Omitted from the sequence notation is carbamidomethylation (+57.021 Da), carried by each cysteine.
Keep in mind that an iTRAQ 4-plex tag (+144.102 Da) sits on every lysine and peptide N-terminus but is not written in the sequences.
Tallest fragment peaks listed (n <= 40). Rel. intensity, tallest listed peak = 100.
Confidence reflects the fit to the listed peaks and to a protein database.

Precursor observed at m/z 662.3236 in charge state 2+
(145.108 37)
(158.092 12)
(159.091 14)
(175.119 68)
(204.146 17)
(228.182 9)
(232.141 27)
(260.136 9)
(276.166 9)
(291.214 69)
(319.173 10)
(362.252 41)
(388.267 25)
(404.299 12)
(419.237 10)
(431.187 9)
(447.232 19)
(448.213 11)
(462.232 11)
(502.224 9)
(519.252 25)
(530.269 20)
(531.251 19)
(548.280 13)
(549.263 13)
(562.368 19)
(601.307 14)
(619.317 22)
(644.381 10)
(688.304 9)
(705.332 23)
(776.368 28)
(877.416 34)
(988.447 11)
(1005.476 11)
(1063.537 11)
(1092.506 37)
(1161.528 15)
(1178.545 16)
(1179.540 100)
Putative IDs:
  SSQTAWAGSER	almost certain, 99%
Molecular formula: C52[13C]3H86N17[15N]O20
Theoretical neutral mass: 1322.6337 Da
Bonds covered: 8 of 10
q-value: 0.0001
Protein match: Eukaryotic translation initiation factor 2 subunit 2 (Eif2s2, Q99L45)
Protein's organism: Mus musculus
Precursor neutral mass: 1322.633 Da
Peptide ends: one end was not made by the enzyme
Order not fixed by the main ion series: G8-E10
Ion assignments:
(145.108 37) [tag ion]
(158.092 12) [y1-NH3]
(159.091 14) [W immonium]
(175.119 68) [y1]
(204.146 17) [a1]
(228.182 9) [none]
(232.141 27) [b1]
(260.136 9) [none]
(276.166 9) [none]
(291.214 69) [none]
(319.173 10) [b2]
(362.252 41) [none]
(388.267 25) [none]
(404.299 12) [none]
(419.237 10) [a3]
(431.187 9) [y4-NH3]
(447.232 19) [b3]
(448.213 11) [y4]
(462.232 11) [none]
(502.224 9) [y5-NH3]
(519.252 25) [y5]
(530.269 20) [b4-H2O]
(531.251 19) [b4-NH3]
(548.280 13) [b4]
(549.263 13) [none]
(562.368 19) [none]
(601.307 14) [b5-H2O]
(619.317 22) [b5]
(644.381 10) [none]
(688.304 9) [y6-NH3]
(705.332 23) [y6]
(776.368 28) [y7]
(877.416 34) [y8]
(988.447 11) [y9-NH3]
(1005.476 11) [y9]
(1063.537 11) [none]
(1092.506 37) [y10]
(1161.528 15) [none]
(1178.545 16) [none]
(1179.540 100) [none]

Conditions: The sample was sourced from Mus musculus. Recorded for this sample: material: sperm; itraq mix: Cmtm4 knockout and wild type. Proteins were cut into peptides with trypsin. Instrument used: Q Exactive.